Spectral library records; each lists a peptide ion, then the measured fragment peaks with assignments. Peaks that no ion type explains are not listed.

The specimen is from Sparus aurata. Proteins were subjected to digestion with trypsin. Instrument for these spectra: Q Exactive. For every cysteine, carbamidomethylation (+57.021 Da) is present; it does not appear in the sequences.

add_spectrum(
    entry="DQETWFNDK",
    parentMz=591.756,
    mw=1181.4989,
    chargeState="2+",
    mz_array=[84.044,84.081,88.039,101.071,102.055,120.080,129.101,130.085,147.112,159.090,216.096,226.080,227.064,244.091,260.137,262.138,288.132,356.106,359.153,373.132,376.180,377.143,506.220,523.247,709.324,810.375,921.402,939.412],
    intensity_array=[33.2,27.1,63.5,14.8,22.4,51.4,35.4,15.6,29.0,33.2,13.2,22.6,48.1,100.0,8.7,30.4,15.3,11.5,20.7,16.7,57.0,8.0,10.6,75.9,44.3,57.2,15.4,42.8],
    annotation=["imm E-H2O","imm K-NH3","a1","imm Q","imm E","imm F","y1-H2O","y1-NH3","y1","imm W","a2","b2-H2O","b2-NH3","b2","internal-TW-CO","y2","internal-TW","b3-NH3","y3-NH3","b3","y3","internal-FND","y4-NH3","y4","y5","y6","y7-H2O","y7"]
)
Confidence: 0.99

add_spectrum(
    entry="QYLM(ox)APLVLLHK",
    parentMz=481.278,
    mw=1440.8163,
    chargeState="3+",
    mz_array=[101.071,104.053,110.071,129.102,130.086,136.075,147.112,169.096,183.148,185.164,191.084,211.143,213.158,219.079,223.154,251.149,255.672,261.125,264.133,266.159,284.170,310.211,364.232,387.200,388.184,397.253,405.211,410.273,423.294,445.794,463.300,510.338,534.235,535.216,536.375,552.244,605.272,609.404,623.282,722.485,815.403,819.540,890.575],
    intensity_array=[21.8,16.5,100.0,47.9,27.6,44.2,45.6,9.1,37.0,9.6,16.7,24.1,8.9,13.4,12.1,27.3,9.5,16.0,14.1,35.2,72.5,13.3,10.5,13.1,19.6,32.3,13.0,39.1,11.3,9.1,11.6,57.8,20.0,25.8,9.1,11.7,34.2,65.6,18.3,21.5,9.1,47.5,14.5],
    annotation=["a1","imm M","imm H","y1-H2O","y1-NH3","imm Y","y1","internal-AP","internal-PL-CO","internal-LV-CO","internal-M(ox)A-CO","internal-PL","internal-LV","internal-M(ox)A","internal-LH-CO","internal-LH","y4²⁺","internal-LM(ox)","a2","y2-H2O","y2","internal-PLV","internal-LLH","b3-H2O","b3-NH3","y3","b3","y7²⁺","internal-PLVL","y8²⁺","internal-VLLH","y4","b4-H2O","b4-NH3","internal-PLVLL","b4","b5-H2O","y5","b5","y6","b7-H2O","y7","y8"]
)
Confidence: 0.99

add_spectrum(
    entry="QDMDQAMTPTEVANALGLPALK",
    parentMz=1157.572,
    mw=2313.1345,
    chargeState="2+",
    mz_array=[169.096,171.112,200.102,226.081,244.092,247.074,260.196,282.180,315.128,328.149,357.121,358.105,375.131,428.285,446.168,472.148,473.131,490.158,498.255,541.370,598.389,600.206,601.187,612.294,618.215,671.243,672.226,689.253,711.471,782.511,802.283,820.292,896.552,903.325,921.342,967.594,1066.656,1148.565,1393.799,1494.845,1625.884,1696.927],
    intensity_array=[12.3,4.6,6.2,5.2,25.4,6.6,11.3,8.2,8.5,5.3,4.6,8.8,14.5,73.3,7.0,11.3,12.7,15.9,4.8,6.1,24.3,6.0,15.8,4.8,8.9,8.6,35.7,12.1,12.2,6.8,5.2,5.1,9.9,11.7,6.7,14.1,7.0,5.8,100.0,40.3,25.9,15.9],
    annotation=["internal-PA","internal-VA","internal-QA","b2-H2O","b2","internal-DM","y2","internal-LPA","internal-DQA","internal-PTE","b3-H2O","b3-NH3","b3","y4","internal-MDQA","b4-H2O","b4-NH3","b4","internal-PTEVA","y5","y6","b5-H2O","b5-NH3","internal-PTEVAN","b5","b6-H2O","b6-NH3","b6","y7","y8","b7-H2O","b7","y9","b8-H2O","b8","y10","y11","precursor-H2O²⁺","y14","y15","y16","y17"]
)
Confidence: 0.99

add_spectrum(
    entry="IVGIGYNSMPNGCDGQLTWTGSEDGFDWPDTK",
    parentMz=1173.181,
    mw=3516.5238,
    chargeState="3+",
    mz_array=[248.159,260.138,269.123,270.180,288.133,314.133,363.184,391.195,429.154,442.228,460.238,544.179,601.202,628.304,646.316,761.343,786.414,804.426,917.452,918.440,935.461,965.430,1080.459,1209.499,1283.526,1296.529,1353.552,1436.590,1454.600,1640.677,1741.722,1854.808],
    intensity_array=[36.2,5.8,3.6,15.5,6.7,5.8,9.4,3.7,4.8,9.5,100.0,14.8,4.5,7.0,46.4,13.2,4.6,5.3,9.7,9.8,17.4,17.3,12.1,7.4,3.7,8.4,33.8,4.3,29.4,16.0,14.2,4.6],
    annotation=["y2","internal-TW-CO","internal-PNG","b3","internal-TW","internal-PDT","y3","internal-GIGY","internal-PNGC","y4-H2O","y4","internal-PNGCD","internal-PNGCDG","y5-H2O","y5","y6","b8-H2O","b8","b9-H2O","b9-NH3","b9","y8","y9","y10","y23-NH3²⁺","y11","y12","y13-H2O","y13","y14","y15","y16"]
)
Confidence: 0.99